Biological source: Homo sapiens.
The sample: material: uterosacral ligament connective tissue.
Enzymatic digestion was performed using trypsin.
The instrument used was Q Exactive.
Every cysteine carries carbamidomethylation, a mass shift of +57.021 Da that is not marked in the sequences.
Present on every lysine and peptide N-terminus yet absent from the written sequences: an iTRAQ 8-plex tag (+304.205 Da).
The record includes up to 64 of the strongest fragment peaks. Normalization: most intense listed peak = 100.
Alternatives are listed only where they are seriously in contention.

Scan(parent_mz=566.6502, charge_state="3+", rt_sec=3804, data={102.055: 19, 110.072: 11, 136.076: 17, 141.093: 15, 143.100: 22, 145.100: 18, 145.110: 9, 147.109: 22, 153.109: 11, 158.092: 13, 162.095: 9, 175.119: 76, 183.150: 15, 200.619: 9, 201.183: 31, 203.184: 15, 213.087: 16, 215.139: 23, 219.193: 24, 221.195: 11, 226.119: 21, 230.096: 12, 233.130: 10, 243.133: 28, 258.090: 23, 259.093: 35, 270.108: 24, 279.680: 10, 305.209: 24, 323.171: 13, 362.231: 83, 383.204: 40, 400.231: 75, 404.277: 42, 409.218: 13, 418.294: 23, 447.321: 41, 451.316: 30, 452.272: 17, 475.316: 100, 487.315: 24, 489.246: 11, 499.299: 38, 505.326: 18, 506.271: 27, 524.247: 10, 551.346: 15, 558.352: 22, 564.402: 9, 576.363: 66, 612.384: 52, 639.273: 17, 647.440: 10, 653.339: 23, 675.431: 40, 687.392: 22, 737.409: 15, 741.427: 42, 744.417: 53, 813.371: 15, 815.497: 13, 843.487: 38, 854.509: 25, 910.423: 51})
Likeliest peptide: VTAVIPCFPYAR (0.99)
PTMs: only the fixed ones | Intensity explained: 28% | Cleavages seen: 10 of 11 | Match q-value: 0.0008 | Order not shown by the fragments: Y10-A11
Annotation:
y1: 175.119
y3: 409.218
y4: 506.271
y5: 653.339
y6: 813.371
y7: 910.423
b1: 404.277
b2: 505.326
b3: 576.363
b4: 675.431
y1-NH3: 158.092
y4-NH3: 489.246
b2-H2O: 487.315
b3-H2O: 558.352
a4: 647.440
immonium Y: 136.076